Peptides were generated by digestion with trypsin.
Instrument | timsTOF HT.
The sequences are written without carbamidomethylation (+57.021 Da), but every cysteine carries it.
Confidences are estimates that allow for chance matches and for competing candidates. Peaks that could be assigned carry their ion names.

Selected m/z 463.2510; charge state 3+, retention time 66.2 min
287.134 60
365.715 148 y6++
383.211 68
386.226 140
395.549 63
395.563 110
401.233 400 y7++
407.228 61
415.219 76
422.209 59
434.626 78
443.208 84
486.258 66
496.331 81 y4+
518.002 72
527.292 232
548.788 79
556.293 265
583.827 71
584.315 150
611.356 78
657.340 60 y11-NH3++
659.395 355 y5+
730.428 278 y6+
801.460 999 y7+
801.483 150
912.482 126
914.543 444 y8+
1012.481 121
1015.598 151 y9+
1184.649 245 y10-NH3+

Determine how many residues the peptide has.
Length: 12 residues.

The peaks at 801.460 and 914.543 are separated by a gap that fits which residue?
The two peaks differ by 113.083; this matches leucine or isoleucine (L/I), residue mass 113.084.

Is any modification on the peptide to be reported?
No, none to report.

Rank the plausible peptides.
GEWTLAAYHIVK [confident]